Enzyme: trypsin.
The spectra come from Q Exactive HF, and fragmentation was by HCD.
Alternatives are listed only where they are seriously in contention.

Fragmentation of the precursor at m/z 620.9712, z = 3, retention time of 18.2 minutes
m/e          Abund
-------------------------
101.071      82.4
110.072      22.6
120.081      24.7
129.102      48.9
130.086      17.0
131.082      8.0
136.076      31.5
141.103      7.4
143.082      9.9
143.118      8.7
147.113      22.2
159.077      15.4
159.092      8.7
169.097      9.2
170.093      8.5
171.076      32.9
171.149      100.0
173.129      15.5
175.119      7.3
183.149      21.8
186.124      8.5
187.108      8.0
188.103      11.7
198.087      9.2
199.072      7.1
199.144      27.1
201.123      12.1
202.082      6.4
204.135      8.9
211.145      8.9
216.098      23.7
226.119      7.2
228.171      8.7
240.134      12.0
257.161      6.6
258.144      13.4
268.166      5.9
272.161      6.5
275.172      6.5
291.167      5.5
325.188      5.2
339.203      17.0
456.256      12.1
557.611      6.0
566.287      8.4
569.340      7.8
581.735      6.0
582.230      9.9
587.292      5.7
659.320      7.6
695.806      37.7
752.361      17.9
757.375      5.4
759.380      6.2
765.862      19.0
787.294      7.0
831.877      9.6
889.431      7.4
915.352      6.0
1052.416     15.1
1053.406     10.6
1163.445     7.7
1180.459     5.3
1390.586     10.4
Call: [Carbamidomethyl]-ASQSISNNLHWYQQK
P(correct): 70%
Interpreted peaks: 101.071 is a1; 110.072 is immonium H; 129.102 is y1-H2O; 130.086 is y1-NH3; 136.076 is immonium Y; 147.113 is y1; 159.092 is immonium W; 188.103 is a2; 198.087 is b2-H2O; 216.098 is b2; 257.161 is y2-H2O; 258.144 is y2-NH3; 275.172 is y2; 566.287 is y4; 659.320 is y10^2; 759.380 is y12^2; 889.431 is y6